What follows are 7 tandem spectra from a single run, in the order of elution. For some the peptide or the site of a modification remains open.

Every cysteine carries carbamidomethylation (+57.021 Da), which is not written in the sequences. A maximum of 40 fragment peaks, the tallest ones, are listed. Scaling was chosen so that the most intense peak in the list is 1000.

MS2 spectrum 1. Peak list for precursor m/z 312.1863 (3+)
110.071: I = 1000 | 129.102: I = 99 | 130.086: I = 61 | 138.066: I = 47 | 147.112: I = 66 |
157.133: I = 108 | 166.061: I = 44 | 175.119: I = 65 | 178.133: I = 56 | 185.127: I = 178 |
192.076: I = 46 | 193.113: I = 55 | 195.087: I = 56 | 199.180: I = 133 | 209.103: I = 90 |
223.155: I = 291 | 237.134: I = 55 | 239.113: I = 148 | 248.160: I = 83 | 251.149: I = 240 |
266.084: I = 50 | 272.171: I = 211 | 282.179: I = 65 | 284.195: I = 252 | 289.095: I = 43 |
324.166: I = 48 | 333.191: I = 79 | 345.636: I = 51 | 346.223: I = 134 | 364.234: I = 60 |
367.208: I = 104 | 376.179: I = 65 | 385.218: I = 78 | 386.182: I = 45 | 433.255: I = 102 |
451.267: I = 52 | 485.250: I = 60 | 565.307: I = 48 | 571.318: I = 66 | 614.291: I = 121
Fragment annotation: 147.112 [y1], 248.160 [y2], 385.218 [y3], 193.113 [y3++], 571.318 [y5], 251.149 [b2], 364.234 [b3], 451.267 [b4], 129.102 [y1-H2O], 130.086 [y1-NH3], 367.208 [y3-H2O], 346.223 [b3-H2O], 433.255 [b4-H2O], 223.155 [a2], 237.134 [internal VH], 239.113 [internal HT], 324.166 [internal SVH], 110.071 [immonium H]
First choice: HIISVHTK
Probability: 50%
Runners-up: HILSVHTK (50%)
Neutral mass: 933.537 Da

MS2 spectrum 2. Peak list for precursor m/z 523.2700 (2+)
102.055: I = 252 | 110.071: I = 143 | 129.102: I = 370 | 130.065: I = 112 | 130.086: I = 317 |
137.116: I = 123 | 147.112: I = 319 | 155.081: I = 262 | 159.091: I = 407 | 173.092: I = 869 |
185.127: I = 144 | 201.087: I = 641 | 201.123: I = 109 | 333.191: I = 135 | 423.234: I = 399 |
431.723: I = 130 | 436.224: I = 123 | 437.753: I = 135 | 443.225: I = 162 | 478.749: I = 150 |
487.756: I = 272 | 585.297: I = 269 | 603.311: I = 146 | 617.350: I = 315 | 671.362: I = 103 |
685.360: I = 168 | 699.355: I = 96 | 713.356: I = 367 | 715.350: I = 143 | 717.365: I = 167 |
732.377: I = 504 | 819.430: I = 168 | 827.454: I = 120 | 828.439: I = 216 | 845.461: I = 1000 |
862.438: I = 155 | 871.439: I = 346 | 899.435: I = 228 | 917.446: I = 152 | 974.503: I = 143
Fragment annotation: 147.112 [y1], 333.191 [y2], 617.350 [y4], 732.377 [y5], 845.461 [y6], 423.234 [y6++], 974.503 [y7], 487.756 [y7++], 201.087 [b2], 585.297 [b5], 713.356 [b6], 899.435 [b7], 129.102 [y1-H2O], 130.086 [y1-NH3], 715.350 [y5-NH3], 827.454 [y6-H2O], 828.439 [y6-NH3], 478.749 [y7-H2O++], 173.092 [a2], 685.360 [a6], 871.439 [a7], 102.055 [immonium E], 159.091 [immonium W]
First choice: AELDRQWK
Probability: 90%
Organism: Homo sapiens
Neutral mass: 1044.525 Da

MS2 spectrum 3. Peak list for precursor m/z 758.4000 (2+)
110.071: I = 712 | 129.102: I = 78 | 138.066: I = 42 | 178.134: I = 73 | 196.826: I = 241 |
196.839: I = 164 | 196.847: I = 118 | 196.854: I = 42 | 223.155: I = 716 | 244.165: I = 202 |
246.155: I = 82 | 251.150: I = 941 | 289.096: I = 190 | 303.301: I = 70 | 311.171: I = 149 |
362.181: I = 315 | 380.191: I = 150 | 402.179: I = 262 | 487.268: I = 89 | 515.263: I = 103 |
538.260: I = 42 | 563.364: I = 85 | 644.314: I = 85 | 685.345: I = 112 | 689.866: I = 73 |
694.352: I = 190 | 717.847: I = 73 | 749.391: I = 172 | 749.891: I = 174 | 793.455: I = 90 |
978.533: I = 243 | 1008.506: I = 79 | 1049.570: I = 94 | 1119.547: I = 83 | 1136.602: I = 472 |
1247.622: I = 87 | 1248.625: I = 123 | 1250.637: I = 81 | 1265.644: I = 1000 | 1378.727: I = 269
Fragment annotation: 563.364 [y4], 793.455 [y6], 978.533 [y8], 1049.570 [y9], 1136.602 [y10], 1265.644 [y11], 1378.727 [y12], 689.866 [y12++], 251.150 [b2], 380.191 [b3], 538.260 [b5], 685.345 [b12++], 129.102 [y1-H2O], 1247.622 [y11-H2O], 1248.625 [y11-NH3], 223.155 [a2], 749.391 [p-H2O++], 110.071 [immonium H], 749.891 [p-H2O++ isotope]
First choice: HLESAGQTEIFRK
Probability: 99%
Organism: Homo sapiens
Neutral mass: 1514.785 Da

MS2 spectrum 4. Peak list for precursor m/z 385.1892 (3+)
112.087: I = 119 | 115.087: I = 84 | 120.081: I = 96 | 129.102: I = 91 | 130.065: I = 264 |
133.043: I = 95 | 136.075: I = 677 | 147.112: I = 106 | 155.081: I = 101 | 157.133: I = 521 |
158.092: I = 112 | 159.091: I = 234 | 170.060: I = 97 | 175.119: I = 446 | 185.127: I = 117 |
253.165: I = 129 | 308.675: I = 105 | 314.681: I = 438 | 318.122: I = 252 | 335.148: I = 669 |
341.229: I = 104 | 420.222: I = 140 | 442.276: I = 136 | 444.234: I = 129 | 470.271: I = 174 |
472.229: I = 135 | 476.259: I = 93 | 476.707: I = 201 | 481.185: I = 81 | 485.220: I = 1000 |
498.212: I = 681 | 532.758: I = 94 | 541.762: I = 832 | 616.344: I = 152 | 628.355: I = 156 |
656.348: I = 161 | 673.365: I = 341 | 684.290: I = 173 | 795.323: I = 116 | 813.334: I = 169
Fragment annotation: 175.119 [y1], 335.148 [y2], 498.212 [y3], 684.290 [y4], 813.334 [y5], 485.220 [y6++], 541.762 [y7++], 185.127 [b2], 341.229 [b3], 470.271 [b4], 656.348 [b5], 158.092 [y1-NH3], 318.122 [y2-NH3], 481.185 [y3-NH3], 795.323 [y5-H2O], 476.707 [y6-NH3++], 532.758 [y7-H2O++], 157.133 [a2], 442.276 [a4], 628.355 [a5], 472.229 [internal REW], 112.087 [immonium R-NH3], 133.043 [immonium C(cam)], 136.075 [immonium Y], 159.091 [immonium W]
First choice: AIREWYCR
Probability: 99%
Organism: Homo sapiens
Neutral mass: 1152.546 Da

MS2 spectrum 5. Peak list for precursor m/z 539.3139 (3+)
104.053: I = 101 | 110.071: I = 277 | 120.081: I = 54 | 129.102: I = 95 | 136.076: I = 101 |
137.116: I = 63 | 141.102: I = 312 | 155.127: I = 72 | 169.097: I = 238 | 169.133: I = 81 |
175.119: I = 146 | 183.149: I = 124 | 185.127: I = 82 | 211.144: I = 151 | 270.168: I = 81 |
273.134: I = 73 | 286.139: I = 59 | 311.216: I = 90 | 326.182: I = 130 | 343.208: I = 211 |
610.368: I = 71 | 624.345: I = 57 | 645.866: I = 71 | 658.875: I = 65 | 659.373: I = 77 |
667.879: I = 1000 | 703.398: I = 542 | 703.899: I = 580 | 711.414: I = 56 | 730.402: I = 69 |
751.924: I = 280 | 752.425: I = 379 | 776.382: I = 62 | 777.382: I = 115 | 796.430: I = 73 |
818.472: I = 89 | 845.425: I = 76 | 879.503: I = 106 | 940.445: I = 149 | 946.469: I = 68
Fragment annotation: 175.119 [y1], 343.208 [y3], 270.168 [y5++], 610.368 [y6], 711.414 [y7], 879.503 [y9], 667.879 [y13++], 703.398 [y14++], 751.924 [y15++], 211.144 [b2], 326.182 [y3-NH3], 658.875 [y13-H2O++], 659.373 [y13-NH3++], 183.149 [a2], 141.102 [internal PA-CO], 169.097 [internal PA], 624.345 [internal PAPTRT], 703.899 [y14++ isotope], 752.425 [y15++ isotope]
First choice: LPAPTRTPATAPVPAR
Probability: 99%
Organism: Homo sapiens
Neutral mass: 1614.920 Da

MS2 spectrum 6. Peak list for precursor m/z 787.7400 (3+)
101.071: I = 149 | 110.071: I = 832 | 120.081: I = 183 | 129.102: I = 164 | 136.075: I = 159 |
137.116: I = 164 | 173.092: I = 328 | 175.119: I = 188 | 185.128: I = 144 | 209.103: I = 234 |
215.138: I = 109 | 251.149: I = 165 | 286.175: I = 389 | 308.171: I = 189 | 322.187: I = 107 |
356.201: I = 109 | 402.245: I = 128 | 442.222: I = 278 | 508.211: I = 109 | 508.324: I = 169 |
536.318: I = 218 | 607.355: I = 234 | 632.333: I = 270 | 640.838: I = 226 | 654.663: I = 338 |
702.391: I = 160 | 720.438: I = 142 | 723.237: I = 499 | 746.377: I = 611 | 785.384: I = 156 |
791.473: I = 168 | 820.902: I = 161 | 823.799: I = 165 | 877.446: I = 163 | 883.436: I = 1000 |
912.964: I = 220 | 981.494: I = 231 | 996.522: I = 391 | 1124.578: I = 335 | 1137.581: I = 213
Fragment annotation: 175.119 [y1], 402.245 [y3], 632.333 [y5], 746.377 [y6], 883.436 [y7], 442.222 [y7++], 996.522 [y8], 1124.578 [y9], 640.838 [y11++], 785.384 [y14++], 820.902 [y15++], 877.446 [y16++], 912.964 [y17++], 981.494 [y18++], 173.092 [b2], 286.175 [b3], 536.318 [b5], 607.355 [b6], 720.438 [b7], 791.473 [b8], 1137.581 [b12], 508.324 [a5], 185.128 [internal AL], 209.103 [internal HA], 251.149 [internal LH], 322.187 [internal LHA], 101.071 [immonium Q], 110.071 [immonium H]
First choice: TALLHALASSDGVQIHNTENIR via the M+1 peak
Probability: 90%
Organism: Homo sapiens
Neutral mass: 2360.198 Da (M+1 peak)

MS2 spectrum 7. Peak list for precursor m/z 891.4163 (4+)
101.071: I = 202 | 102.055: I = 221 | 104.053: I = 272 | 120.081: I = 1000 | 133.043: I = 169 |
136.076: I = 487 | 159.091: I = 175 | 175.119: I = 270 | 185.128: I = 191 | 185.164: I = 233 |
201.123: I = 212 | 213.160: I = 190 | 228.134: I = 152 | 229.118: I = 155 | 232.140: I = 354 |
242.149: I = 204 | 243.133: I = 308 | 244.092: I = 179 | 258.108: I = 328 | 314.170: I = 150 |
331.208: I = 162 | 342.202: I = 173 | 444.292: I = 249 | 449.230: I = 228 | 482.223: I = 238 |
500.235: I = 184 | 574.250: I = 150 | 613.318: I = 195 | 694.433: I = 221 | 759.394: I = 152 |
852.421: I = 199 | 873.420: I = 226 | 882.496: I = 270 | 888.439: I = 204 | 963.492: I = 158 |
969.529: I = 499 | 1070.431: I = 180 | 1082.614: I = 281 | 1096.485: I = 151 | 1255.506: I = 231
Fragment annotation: 175.119 [y1], 232.140 [y2], 331.208 [y3], 444.292 [y4], 694.433 [y6], 882.496 [y8], 969.529 [y9], 1082.614 [y10], 759.394 [y13++], 852.421 [y15++], 258.108 [b3], 500.235 [b5], 613.318 [b6], 482.223 [b5-H2O], 102.055 [a1], 185.128 [internal AL], 185.164 [internal LV-CO], 201.123 [internal LS], 213.160 [internal LV], 229.118 [internal DL], 242.149 [internal QL], 243.133 [internal LE], 244.092 [internal EN], 314.170 [internal ALE], 101.071 [immonium Q], 104.053 [immonium M], 120.081 [immonium F], 133.043 [immonium C(cam)]
First choice: EGALELLADLCENMDNAADFCQLSGMHLLVGR
Probability: 90%
Organism: Homo sapiens
Neutral mass: 3561.636 Da

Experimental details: Species of origin: Homo sapiens. The sample: strain: HEK293; material: cells; extract: total proteome; method: SILAC labelling; fraction: 01. Digestion enzyme: trypsin. Tandem mass spectra were obtained by HCD.